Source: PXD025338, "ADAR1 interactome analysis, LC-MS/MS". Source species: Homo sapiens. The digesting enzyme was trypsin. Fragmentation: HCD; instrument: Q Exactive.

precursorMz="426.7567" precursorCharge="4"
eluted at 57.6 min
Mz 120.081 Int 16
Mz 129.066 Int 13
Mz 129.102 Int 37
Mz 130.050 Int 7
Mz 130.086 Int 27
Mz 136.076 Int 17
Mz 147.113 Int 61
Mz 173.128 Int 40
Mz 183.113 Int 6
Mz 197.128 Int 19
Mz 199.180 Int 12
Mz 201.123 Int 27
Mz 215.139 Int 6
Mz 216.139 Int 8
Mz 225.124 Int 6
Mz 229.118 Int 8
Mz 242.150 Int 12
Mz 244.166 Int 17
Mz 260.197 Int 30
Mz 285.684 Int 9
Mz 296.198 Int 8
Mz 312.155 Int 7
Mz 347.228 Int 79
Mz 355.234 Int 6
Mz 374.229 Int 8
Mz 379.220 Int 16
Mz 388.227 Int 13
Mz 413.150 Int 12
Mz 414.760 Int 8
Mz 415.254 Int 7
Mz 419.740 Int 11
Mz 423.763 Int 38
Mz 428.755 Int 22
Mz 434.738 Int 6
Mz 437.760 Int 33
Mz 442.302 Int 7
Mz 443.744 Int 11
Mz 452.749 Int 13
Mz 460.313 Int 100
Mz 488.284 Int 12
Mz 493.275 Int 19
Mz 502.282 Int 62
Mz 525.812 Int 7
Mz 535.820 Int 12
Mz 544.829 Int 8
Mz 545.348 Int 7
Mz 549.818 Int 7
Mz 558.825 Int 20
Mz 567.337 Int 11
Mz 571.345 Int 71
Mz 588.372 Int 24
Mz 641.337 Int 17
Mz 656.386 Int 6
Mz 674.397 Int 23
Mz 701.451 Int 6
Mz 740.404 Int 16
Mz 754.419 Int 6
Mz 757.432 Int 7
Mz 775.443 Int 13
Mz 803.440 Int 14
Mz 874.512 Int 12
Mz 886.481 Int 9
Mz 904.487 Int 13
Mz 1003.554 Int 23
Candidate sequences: {"RKFLETVELQISLK": 0.99}
Modified residues: none; Calculated mass: 1702.9982 Da; Intensity explained: 70%; Source protein: Large ribosomal subunit protein uL1 (RPL10A, P62906); Residues: 26-39; Protein's organism: Homo sapiens; Observed mass: 1702.998 Da
Fragment matches: 120.081 [immonium F] | 129.102 [y1-H2O] | 130.086 [y1-NH3] | 147.113 [y1] | 173.128 [internal TV-CO] | 183.113 [internal TV-H2O] | 201.123 [internal TV] | 229.118 [internal VE] | 242.150 [internal LQ] | 260.197 [y2] | 285.684 [y5-H2O++] | 347.228 [y3] | 355.234 [internal LQI] | 379.220 [b6-H2O++] | 388.227 [b6++] | 428.755 [b7-H2O++] | 437.760 [b7++] | 442.302 [y4-H2O] | 460.313 [y4] | 493.275 [b8-H2O++] | 502.282 [b8++] | 549.818 [b9-H2O++] | 558.825 [b9++] | 571.345 [y5-NH3] | 588.372 [y5] | 656.386 [b5-H2O] | 674.397 [b5] | 701.451 [y6] | 757.432 [b6-H2O] | 775.443 [b6] | 874.512 [b7] | 1003.554 [b8]